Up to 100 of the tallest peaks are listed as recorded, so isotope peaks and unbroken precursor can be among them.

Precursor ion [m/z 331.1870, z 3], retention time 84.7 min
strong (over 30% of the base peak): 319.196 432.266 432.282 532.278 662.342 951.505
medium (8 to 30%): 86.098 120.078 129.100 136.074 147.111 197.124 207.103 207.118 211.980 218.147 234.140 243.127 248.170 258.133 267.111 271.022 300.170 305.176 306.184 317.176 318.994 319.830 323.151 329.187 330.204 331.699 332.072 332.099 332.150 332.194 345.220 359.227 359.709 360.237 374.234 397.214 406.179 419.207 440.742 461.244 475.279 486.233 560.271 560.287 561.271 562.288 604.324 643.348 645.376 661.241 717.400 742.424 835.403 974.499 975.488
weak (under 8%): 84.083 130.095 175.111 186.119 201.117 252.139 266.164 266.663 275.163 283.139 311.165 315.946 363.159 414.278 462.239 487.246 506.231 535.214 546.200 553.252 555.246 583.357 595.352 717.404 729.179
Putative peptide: [Carbamidomethyl]-KNPYITAK (about even, 60%) / K[Carbamidomethyl]NPYITAK (less likely, 15%) / another sequence or form (less likely, 25%)
Observed mass: 990.539 Da
Peak identities (top candidate):
* 86.098 = imm. L/I
* 136.074 = imm. Y
* 147.111 = y1
* 218.147 = y2
* 283.139 = b2-NH3
* 300.170 = b2
* 319.196 = y3
* 397.214 = b3
* 414.278 = y4-H2O
* 432.282 = y4
* 560.287 = b4
* 595.352 = y5

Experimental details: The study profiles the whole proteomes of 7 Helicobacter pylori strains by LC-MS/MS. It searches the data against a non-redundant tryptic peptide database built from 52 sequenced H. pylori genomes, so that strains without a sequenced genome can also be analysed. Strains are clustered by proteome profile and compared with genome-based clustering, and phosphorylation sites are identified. Recorded for this sample: organism: Helicobacter pylori. Peptides were generated by digestion with trypsin.